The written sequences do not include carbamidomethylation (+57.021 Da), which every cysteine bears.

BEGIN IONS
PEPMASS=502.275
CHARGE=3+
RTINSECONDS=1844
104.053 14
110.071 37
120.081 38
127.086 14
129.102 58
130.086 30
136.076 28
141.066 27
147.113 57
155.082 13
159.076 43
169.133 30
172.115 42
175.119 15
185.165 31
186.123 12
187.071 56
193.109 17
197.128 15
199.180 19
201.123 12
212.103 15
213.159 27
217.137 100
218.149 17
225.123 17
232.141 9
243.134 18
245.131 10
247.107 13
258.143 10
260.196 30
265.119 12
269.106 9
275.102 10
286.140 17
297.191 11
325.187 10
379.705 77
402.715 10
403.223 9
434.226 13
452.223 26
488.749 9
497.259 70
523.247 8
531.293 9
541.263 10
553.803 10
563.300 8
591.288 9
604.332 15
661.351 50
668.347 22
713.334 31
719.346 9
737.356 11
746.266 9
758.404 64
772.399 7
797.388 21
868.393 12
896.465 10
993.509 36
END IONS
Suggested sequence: GEVLLPVEHQQQK
Probability: 99%
Theoretical neutral mass: 1503.8045 Da; Explained intensity: 34%; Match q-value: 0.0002; Protein match: Involucrin (IVL, P07476); Position in protein: 563-575; Observed mass: 1503.803 Da; Stretches of unproven order: G1-E2
Ions assigned:
  497.259 y8^2
  129.102 y1-H2O
  147.113 y1
  187.071 b2
  159.076 a2
  110.071 imm. H
  993.509 y8
  130.086 y1-NH3
  668.347 y5
  797.388 y6
  286.140 b3
  896.465 y7
  258.143 a3
  553.803 y9^2
  531.293 y4
  488.749 y8-NH3^2
  719.346 internal PVEHQQ
  591.288 internal PVEHQ

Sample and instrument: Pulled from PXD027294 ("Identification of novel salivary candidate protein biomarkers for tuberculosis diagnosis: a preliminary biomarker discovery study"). The sample is from Homo sapiens. Saliva from people presenting with symptoms suggestive of tuberculosis was profiled by label-free shotgun proteomics to find candidate diagnostic protein biomarkers. Eleven confirmed TB cases were age-matched with eleven patients with other respiratory diseases, and pooled TB and non-TB samples were also run. Experimental condition: material: saliva. The enzyme used for digestion was trypsin. Peptides were fragmented with HCD and the spectra were recorded on Q Exactive.